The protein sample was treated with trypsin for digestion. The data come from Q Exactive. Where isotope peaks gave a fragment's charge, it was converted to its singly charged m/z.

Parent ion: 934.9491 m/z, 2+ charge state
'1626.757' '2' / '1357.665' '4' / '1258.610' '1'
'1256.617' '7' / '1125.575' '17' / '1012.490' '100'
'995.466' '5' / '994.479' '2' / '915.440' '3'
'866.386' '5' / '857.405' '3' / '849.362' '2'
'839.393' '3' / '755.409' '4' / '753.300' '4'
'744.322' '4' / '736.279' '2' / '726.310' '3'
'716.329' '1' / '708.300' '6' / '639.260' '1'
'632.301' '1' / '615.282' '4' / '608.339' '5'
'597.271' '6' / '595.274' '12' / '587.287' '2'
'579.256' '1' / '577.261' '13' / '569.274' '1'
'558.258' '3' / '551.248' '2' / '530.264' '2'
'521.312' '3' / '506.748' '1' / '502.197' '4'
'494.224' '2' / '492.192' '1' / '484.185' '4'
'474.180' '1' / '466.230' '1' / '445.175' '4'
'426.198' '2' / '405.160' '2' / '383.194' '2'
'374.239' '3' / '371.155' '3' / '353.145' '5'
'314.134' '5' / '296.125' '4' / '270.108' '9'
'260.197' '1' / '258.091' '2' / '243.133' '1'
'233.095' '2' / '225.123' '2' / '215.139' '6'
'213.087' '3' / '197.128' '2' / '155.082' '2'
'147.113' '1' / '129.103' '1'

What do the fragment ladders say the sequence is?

The precursor at m/z 934.9491 with charge 2+ has a neutral mass of 1867.884 Da.

Beginning at water plus a proton (19.018), read the y ions from the C-terminus:
y1 147.113: +128.095 = K
y2 260.197: +113.084 = L/I
y3 374.239: +114.042 = N
y4 521.312: +147.073 = F
y5 608.339: +87.027 = S
y6 755.409: +147.070 = F
y7 915.440: +160.031 = C(+57.02)
y8 1012.490: +97.050 = P
y9 1125.575: +113.085 = L/I
y10 1256.617: +131.042 = M
y11 1357.665: +101.048 = T
y? 1626.757: +269.092 = a stretch that the mass alone does not identify
How far from the last y ion to MH+? 242.13 = possibly E + L/I, or K + N (order not shown)

The b series goes from the N-terminus, and its starting value is a proton (1.007):
b2 243.133: +242.126 = possibly E + L/I, or K + N (order not shown)
b? 744.322: +501.189 = a stretch that the mass alone does not identify
b? 857.405: +113.083 = L/I

These steps get as far as [242.126 Da][269.092 Da]TMLPC[Carbamidomethyl]FSFNLK, leaving the gaps open. Read L as L or I.

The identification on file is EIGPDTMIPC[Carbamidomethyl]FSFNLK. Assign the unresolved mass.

242.126 Da is EI, whose residues add up to 242.127.
269.092 Da is GPD, whose residues add up to 269.101.
The whole peptide comes to 1867.885 Da, against 1867.884 measured.

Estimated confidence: confident
What each peak is:
147.11 y1
260.20 y2
374.24 y3
521.31 y4
608.34 y5
755.41 y6
915.44 y7
1012.49 y8
506.75 y8²⁺
1125.58 y9
1256.62 y10
1357.67 y11
1626.76 y14
243.13 b2
744.32 b7
857.41 b8
129.10 y1-H2O
994.48 y8-H2O
995.47 y8-NH3
225.12 b2-H2O
494.22 b5-H2O
595.27 b6-H2O
726.31 b7-H2O
839.39 b8-H2O
215.14 a2
716.33 a7
155.08 int(GP)
213.09 int(PD)
233.10 int(TM)
258.09 int(PC[Carbamidomethyl])
270.11 int(GPD)
296.13 int(PDT-H2O)
314.13 int(PDT)
371.16 int(GPDT)
383.19 int(IGPD)
405.16 int(PC[Carbamidomethyl]F)
445.18 int(PDTM)
492.19 int(PC[Carbamidomethyl]FS)
558.26 int(PDTMI)
639.26 int(PC[Carbamidomethyl]FSF)
753.30 int(PC[Carbamidomethyl]FSFN)